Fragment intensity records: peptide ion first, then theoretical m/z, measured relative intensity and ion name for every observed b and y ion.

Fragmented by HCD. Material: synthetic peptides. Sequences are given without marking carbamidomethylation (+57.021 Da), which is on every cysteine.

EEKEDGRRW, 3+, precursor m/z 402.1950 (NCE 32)
```
205.097; 20 y1+
287.664; 1000 y4++
345.178; 180 y5++
361.198; 40 y2+
409.699; 340 y6++
473.746; 310 y7++
500.744; 90 b8++
538.268; 80 y8++
574.321; 10 y4+
```

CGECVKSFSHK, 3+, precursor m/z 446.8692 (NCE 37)
```
147.113; 550 y1+
218.059; 310 b2+
284.172; 420 y2+
347.102; 950 b3+
371.204; 370 y3+
496.753; 160 y8++
507.133; 170 b4+
518.272; 170 y4+
561.274; 50 y9++
589.785; 120 y10++
605.304; 1000 y5+
733.399; 480 y6+
832.468; 170 y7+
992.498; 50 y8+
```

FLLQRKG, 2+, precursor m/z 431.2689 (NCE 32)
```
204.134; 20 y2+
261.160; 120 b2+
301.193; 110 y5++
357.735; 110 y6++
360.235; 50 y3+
488.294; 300 y4+
601.378; 1000 y5+
714.462; 240 y6+
```